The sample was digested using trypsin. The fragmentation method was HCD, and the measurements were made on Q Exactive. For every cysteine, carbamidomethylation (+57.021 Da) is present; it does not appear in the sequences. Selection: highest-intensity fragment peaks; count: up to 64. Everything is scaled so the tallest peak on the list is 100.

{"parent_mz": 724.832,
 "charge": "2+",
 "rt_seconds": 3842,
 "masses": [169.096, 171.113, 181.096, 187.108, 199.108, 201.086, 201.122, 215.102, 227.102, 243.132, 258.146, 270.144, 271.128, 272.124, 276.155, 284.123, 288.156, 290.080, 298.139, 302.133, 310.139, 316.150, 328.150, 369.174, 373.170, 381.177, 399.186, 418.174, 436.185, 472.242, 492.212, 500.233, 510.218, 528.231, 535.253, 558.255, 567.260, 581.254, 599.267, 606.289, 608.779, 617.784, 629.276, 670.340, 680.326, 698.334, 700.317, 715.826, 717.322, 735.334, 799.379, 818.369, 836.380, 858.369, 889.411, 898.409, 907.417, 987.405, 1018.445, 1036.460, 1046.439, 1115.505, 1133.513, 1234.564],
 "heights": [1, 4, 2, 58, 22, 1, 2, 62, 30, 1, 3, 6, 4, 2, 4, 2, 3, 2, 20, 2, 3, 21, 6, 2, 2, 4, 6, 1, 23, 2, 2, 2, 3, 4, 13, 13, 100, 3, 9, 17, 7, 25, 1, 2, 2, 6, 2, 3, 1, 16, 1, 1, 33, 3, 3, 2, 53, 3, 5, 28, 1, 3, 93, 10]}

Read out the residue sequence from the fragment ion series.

In neutral form, the 2+ precursor at m/z 724.832 has a mass of 1447.649 Da.

y series (read from the C-terminus; start 19.018, water plus a proton):
y2 276.155: +257.137 = a gap, perhaps E + K, or R + T
y3 436.185: +160.030 = C(+57.02)
y4 535.253: +99.068 = V
y5 606.289: +71.036 = A
y6 735.334: +129.045 = E
y7 836.380: +101.046 = T
y8 907.417: +71.037 = A
y9 1036.460: +129.043 = E
y10 1133.513: +97.053 = P
y11 1234.564: +101.051 = T
MH+ exceeds the last y ion by 214.09, corresponding to a gap, perhaps D + V

b series, read from the N-terminus, beginning at a proton (1.007):
b2 215.102: +214.095 = a gap, perhaps D + V
b3 316.150: +101.048 = T

Result: <214.095>TPEATEAVC<257.137>, incomplete where a mass is shown.

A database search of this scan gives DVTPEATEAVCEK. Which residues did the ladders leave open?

214.095: DV, 214.095 by calculation
257.137: EK, 257.138 by calculation
Peptide mass: 1447.650 Da (calculated).

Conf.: very strong, 99%
Peak annotations: 276.155 y2+; 436.185 y3+; 535.253 y4+; 606.289 y5+; 735.334 y6+; 836.380 y7+; 907.417 y8+; 1036.460 y9+; 1133.513 y10+; 567.260 y10++; 1234.564 y11+; 617.784 y11++; 215.102 b2+; 316.150 b3+; 258.146 y2-H2O+; 418.174 y3-H2O+; 717.322 y6-H2O+; 818.369 y7-H2O+; 889.411 y8-H2O+; 1018.445 y9-H2O+; 510.218 y9-NH3++; 1115.505 y10-H2O+; 558.255 y10-H2O++; 608.779 y11-H2O++; 298.139 b3-H2O+; 187.108 a2+; 288.156 a3+; 715.826 parent-H2O++; 171.113 AV internal; 181.096 TP-H2O internal; 199.108 TP internal; 201.086 EA internal; 201.122 VT internal; 227.102 PE internal; 284.123 EAT-H2O internal; 290.080 CE internal; 302.133 EAT internal; 310.139 TPE-H2O internal; 328.150 TPE internal; 373.170 ATEA internal; 399.186 TPEA internal; 528.231 PEATE internal; 599.267 PEATEA internal